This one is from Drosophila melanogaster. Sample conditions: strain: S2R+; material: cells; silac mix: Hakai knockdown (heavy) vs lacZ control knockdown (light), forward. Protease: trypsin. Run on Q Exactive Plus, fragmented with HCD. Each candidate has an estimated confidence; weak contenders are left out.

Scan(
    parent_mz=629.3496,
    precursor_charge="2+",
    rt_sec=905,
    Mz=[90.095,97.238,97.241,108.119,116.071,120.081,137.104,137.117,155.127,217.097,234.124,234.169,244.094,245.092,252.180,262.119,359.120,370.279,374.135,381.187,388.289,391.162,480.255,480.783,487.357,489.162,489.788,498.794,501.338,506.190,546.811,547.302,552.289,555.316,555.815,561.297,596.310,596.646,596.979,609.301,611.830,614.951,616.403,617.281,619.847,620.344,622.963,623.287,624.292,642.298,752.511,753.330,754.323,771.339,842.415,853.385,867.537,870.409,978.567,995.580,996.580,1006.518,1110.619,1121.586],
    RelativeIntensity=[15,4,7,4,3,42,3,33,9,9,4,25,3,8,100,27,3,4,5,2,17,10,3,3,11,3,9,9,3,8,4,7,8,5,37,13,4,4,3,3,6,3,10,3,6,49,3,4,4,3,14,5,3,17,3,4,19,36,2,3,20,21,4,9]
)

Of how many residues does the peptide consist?
The peptide is 10 residues long.

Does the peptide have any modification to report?
Yes, modified as follows: a heavy SILAC label on K5, a heavy SILAC label on K8 and a heavy SILAC label on K10.

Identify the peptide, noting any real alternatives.
FNEDK[Label:13C(6)15N(2)]EVK[Label:13C(6)15N(2)]PK[Label:13C(6)15N(2)], very strong

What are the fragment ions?
| m/z | ion |
|---|---|
| 120.081 | imm F |
| 137.117 | y1-H2O |
| 155.127 | y1 |
| 234.124 | a2 |
| 234.169 | y2-H2O |
| 244.094 | int(NE) |
| 245.092 | b2-NH3 |
| 252.180 | y2 |
| 262.119 | b2 |
| 359.120 | int(NED) |
| 370.279 | y3-H2O |
| 374.135 | b3-NH3 |
| 381.187 | int(EDK[Label:13C(6)15N(2)]) |
| 388.289 | y3 |
| 391.162 | b3 |
| 480.255 | int(DK[Label:13C(6)15N(2)]EV) |
| 487.357 | y4 |
| 489.162 | b4-NH3 |
| 489.788 | y8-H2O²⁺ |
| 498.794 | y8²⁺ |
| 501.338 | int(K[Label:13C(6)15N(2)]EVK[Label:13C(6)15N(2)]) |
| 506.190 | b4 |
| 546.811 | y9-H2O²⁺ |
| 547.302 | y9-NH3²⁺ |
| 552.289 | b9²⁺ |
| 555.815 | y9²⁺ |
| 616.403 | y5 |
| 620.344 | precursor-H2O²⁺ |
| 624.292 | b5-H2O |
| 642.298 | b5 |
| 752.511 | y6 |
| 753.330 | b6-H2O |
| 771.339 | b6 |
| 842.415 | a7 |
| 853.385 | b7-NH3 |
| 867.537 | y7 |
| 870.409 | b7 |
| 978.567 | y8-H2O |
| 996.580 | y8 |
| 1006.518 | b8 |
| 1110.619 | y9 |

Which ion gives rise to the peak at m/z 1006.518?
m/z 1006.518 is due to b8, that is, the first 8 residues (FNEDKEVK), charge 1+.

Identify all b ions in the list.
b2, b3, b4, b5, b6, b7, b8 and b9.

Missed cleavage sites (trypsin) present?
No site was missed.

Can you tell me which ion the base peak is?
m/z 252.180 is identified as y2, representing the last 2 residues (PK), charge 1+.